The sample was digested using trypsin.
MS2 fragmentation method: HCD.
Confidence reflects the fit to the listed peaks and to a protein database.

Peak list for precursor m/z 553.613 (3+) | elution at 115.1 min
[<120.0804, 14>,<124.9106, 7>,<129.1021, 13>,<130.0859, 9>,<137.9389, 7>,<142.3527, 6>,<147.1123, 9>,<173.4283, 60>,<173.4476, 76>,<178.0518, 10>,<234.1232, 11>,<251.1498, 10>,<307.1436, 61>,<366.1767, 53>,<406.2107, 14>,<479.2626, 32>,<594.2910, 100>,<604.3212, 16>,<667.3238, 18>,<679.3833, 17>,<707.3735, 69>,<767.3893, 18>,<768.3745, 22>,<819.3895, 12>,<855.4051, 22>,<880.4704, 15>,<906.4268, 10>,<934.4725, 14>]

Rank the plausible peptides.
1. DIHLDLPSTNFVC(cam)K | secure

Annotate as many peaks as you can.
147.1123: y1
307.1436: y2
406.2107: y3
667.3238: y5
768.3745: y6
855.4051: y7
366.1767: b3
479.2626: b4
594.2910: b5
707.3735: b6
129.1021: y1-18
130.0859: y1-17
679.3833: a6
251.1498: internal-IH
120.0804: imm. F

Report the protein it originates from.
Protein SON (Son, Q9QX47), residues 1690 to 1703.

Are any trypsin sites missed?
No.